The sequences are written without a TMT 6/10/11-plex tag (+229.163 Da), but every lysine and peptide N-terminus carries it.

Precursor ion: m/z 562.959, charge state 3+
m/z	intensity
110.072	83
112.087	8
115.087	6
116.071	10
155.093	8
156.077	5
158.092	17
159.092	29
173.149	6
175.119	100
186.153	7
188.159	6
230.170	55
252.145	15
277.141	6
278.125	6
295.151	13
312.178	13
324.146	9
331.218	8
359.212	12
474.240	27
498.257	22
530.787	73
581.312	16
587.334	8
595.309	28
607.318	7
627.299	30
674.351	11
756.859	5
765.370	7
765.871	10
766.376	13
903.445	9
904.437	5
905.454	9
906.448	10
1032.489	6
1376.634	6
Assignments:
* 175.12 = y1 +R
* 312.18 = y2 +H
* 498.26 = y3 +W
* 627.30 = y4 +E
* 607.32 = y7++ +KND
* 359.21 = b1 +E
* 474.24 = b2 +D
* 530.79 = b5++ +KND
* 595.31 = b6++ +E
* 158.09 = y1-NH3
* 295.15 = y2-NH3
* 331.22 = a1
* 324.15 = int(WH)
* 587.33 = int(DKN)
* 110.07 = immonium H
* 112.09 = immonium R-NH3
* 159.09 = immonium W
* 230.17 = intact tag
Candidate sequences:
  EDKNDEWHR - high
PTMs: only the fixed ones; Calculated mass: 1685.8527 Da; Cleavages seen: 6 of 8; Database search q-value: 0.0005; Stretches of unproven order: K3-D5

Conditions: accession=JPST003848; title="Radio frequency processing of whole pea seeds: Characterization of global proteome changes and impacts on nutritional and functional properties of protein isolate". Taxon: Lathyrus oleraceus subsp. oleraceus. Sample details: material: seed protein isolate. Digest: trypsin. Setup: Q Exactive, HCD.